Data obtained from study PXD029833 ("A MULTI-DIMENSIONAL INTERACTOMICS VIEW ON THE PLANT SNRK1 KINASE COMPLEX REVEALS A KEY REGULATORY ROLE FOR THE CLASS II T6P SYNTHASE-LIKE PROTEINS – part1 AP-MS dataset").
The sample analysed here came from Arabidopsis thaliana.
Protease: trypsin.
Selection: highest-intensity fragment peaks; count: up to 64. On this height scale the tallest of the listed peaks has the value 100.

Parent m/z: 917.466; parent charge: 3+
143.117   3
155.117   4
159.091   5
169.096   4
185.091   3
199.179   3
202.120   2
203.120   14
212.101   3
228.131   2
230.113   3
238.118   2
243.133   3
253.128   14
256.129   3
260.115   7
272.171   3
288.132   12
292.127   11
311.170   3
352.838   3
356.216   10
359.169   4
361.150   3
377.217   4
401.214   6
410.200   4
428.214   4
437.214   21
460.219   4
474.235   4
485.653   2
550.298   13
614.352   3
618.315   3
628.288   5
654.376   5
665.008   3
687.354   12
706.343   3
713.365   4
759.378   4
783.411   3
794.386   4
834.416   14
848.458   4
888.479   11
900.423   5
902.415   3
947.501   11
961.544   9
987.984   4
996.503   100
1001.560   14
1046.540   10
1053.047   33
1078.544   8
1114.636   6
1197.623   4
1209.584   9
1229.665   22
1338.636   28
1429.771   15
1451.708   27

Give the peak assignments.
253.128	y2
437.214	y4
550.298	y5
687.354	y6
834.416	y7
947.501	y8
1078.544	y9
1209.584	y10
1338.636	y11
1451.708	y12
996.503	y18²⁺
1053.047	y19²⁺
359.169	b3
460.219	b4
759.378	b6
628.288	b5-H2O
1197.623	b21-NH3²⁺
203.120	a2
169.096	int(PA)
185.091	int(PS)
212.101	int(QT-H2O)
230.113	int(QT)
238.118	int(PAS-H2O)
243.133	int(LE)
256.129	int(PAS)
288.132	int(TW)
356.216	int(LLE)
361.150	int(MQT)
401.214	int(TWL)
428.214	int(PASTA)
159.091	immonium W

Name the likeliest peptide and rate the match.
1. VMQTWLPASTALLEMMIFHLPSPH (prob. 0.99)

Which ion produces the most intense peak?
m/z 996.503 is identified as y18²⁺, representing the last 18 residues (PASTALLEMMIFHLPSPH), charge 2+.

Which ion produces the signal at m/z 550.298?
mz=550.298; ion=y5; description=the last 5 residues (LPSPH), charge 1+